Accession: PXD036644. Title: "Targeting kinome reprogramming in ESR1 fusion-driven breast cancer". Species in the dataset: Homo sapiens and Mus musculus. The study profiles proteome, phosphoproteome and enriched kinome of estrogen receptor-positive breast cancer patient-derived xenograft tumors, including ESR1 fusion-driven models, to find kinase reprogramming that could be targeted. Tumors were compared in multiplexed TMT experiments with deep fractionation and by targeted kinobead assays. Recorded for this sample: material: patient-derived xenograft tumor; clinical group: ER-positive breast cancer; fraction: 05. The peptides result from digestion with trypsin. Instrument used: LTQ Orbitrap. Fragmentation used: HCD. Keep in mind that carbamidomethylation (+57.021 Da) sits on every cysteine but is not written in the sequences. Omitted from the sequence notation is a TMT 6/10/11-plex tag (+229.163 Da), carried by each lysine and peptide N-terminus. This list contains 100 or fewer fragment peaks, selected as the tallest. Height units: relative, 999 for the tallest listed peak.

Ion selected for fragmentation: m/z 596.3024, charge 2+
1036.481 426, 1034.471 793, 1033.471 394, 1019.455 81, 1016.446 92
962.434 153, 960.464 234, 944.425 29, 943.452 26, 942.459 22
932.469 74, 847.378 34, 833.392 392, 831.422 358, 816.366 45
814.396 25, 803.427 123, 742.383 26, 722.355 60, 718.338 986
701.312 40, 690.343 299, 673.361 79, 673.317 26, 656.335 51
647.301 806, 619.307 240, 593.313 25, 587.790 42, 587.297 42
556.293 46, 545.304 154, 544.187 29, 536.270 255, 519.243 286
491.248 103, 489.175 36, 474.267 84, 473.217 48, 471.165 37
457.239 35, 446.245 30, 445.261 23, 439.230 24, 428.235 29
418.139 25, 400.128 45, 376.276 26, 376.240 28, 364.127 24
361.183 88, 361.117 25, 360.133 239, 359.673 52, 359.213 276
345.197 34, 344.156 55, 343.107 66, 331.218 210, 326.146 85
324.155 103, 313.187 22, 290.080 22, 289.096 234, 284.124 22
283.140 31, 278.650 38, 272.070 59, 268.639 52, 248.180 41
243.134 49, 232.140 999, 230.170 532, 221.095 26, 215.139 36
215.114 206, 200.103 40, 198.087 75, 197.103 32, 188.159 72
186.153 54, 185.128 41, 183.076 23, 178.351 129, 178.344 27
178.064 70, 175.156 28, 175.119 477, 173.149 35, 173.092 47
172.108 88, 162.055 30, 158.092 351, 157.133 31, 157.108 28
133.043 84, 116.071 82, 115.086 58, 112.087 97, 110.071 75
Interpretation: ECQALEGR (confidence 99%)
Modified residues: only the fixed ones
Chemical formula: C45[13C]4H83N14[15N]O17S
Cleavages seen: 7 of 7
Protein match: NF-kappa-B essential modulator (IKBKG, Q9Y6K9)
Protein positions: 166-173
Measured neutral mass: 1190.590 Da
Annotation: 175.119 -> y1+ +R, 232.140 -> y2+ +G, 361.183 -> y3+ +E, 474.267 -> y4+ +L, 545.304 -> y5+ +A, 673.361 -> y6+ +Q, 833.392 -> y7+ +C, 359.213 -> b1+ +E, 519.243 -> b2+ +C, 647.301 -> b3+ +Q, 718.338 -> b4+ +A, 831.422 -> b5+ +L, 960.464 -> b6+ +E, 157.108 -> y1-H2O+, 158.092 -> y1-NH3+, 215.114 -> y2-NH3+, 344.156 -> y3-NH3+, 457.239 -> y4-NH3+, 656.335 -> y6-NH3+, 816.366 -> y7-NH3+, 701.312 -> b4-NH3+, 814.396 -> b5-NH3+, 942.459 -> b6-H2O+, 331.218 -> a1+, 491.248 -> a2+, 619.307 -> a3+, 690.343 -> a4+, 803.427 -> a5+, 932.469 -> a6+, 587.297 -> precursor-H2O++, 587.790 -> precursor-NH3++, 157.133 -> int(AL-CO), 172.108 -> int(QA-CO), 185.128 -> int(AL), 200.103 -> int(QA), 215.139 -> int(LE-CO), 243.134 -> int(LE), 289.096 -> int(CQ), 313.187 -> int(QAL), 360.133 -> int(CQA), 473.217 -> int(CQAL), 112.087 -> immonium R-NH3, 133.043 -> immonium C(cam), 230.170 -> cleaved tag